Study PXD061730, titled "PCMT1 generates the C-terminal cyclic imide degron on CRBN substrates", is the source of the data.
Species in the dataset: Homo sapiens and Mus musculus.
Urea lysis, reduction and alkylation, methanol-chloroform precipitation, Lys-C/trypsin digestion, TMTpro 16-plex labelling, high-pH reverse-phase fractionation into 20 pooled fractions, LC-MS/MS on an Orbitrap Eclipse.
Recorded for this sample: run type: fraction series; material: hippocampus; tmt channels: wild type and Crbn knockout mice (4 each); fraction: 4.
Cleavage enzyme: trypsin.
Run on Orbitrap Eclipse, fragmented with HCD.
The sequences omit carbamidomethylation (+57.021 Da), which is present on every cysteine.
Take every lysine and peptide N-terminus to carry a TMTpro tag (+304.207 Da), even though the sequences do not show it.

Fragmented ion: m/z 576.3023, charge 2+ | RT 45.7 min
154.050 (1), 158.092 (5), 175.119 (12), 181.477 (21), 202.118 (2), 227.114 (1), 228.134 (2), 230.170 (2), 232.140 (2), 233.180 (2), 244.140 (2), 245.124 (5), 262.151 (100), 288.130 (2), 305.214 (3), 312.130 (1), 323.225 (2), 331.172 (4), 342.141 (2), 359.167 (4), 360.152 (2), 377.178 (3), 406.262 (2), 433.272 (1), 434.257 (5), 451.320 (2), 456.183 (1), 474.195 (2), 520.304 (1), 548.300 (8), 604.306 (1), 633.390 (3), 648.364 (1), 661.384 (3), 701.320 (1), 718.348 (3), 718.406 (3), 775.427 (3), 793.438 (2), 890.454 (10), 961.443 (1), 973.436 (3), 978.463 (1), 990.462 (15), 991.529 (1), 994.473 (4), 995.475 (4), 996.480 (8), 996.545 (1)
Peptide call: ENLGGN[Deamidated]SR
Confidence: very strong
Not ruled out: n/a
PTMs: deamidation on N6
Molecular formula: C40[13C]7H79N13[15N]2O18
Mass error: -0.2 ppm
Cleavages seen: 7 of 7
Neutral mass: 1150.590 Da
Order not shown by the fragments: none
Peak labels: [(175.119, "y1"), (262.151, "y2"), (377.178, "y3"), (604.306, "y6"), (718.348, "y7"), (434.257, "b1"), (548.300, "b2"), (661.384, "b3"), (718.406, "b4"), (775.427, "b5"), (890.454, "b6"), (158.092, "y1-17"), (244.140, "y2-18"), (245.124, "y2-17"), (359.167, "y3-18"), (360.152, "y3-17"), (474.195, "y5-17"), (701.320, "y7-17"), (406.262, "a1"), (520.304, "a2"), (633.390, "a3"), (228.134, "internal NL"), (305.214, "tag ion")]